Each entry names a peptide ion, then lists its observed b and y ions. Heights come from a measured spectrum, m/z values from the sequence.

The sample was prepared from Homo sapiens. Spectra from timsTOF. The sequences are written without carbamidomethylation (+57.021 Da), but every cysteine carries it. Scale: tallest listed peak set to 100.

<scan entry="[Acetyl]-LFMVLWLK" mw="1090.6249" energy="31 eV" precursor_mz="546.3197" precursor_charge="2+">
<Mz>260.197 303.170 434.211 446.276 533.279 559.360 646.363 658.429 789.469 832.443 936.538</Mz>
<rel>38.33 33.40 42.63 46.51 16.81 85.06 8.81 53.71 89.36 15.16 100.00</rel>
<ann>"y(2)" "b(2)" "b(3)" "y(3)" "b(4)" "y(4)" "b(5)" "y(5)" "y(6)" "b(6)" "y(7)"</ann>
</scan>

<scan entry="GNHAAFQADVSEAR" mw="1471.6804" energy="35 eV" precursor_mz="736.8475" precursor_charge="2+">
<Mz>309.131 380.168 451.205 561.299 598.273 676.326 726.332 747.363 875.422 912.396 1022.490 1093.527 1098.496 1164.564</Mz>
<rel>54.79 60.01 100.00 57.37 50.44 94.78 73.05 58.25 53.91 76.51 33.91 68.70 66.94 53.91</rel>
<ann>"b(3)" "b(4)" "b(5)" "y(5)" "b(6)" "y(6)" "b(7)" "y(7)" "y(8)" "b(9)" "y(9)" "y(10)" "b(11)" "y(11)"</ann>
</scan>

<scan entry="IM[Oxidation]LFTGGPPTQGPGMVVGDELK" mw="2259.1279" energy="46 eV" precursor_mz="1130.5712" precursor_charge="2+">
<Mz>261.127 561.288 736.370 759.425 1101.561</Mz>
<rel>100.00 61.62 31.40 90.67 50.00</rel>
<ann>"b(2)" "y(5)" "b(7)" "y(7)" "y(11)"</ann>
</scan>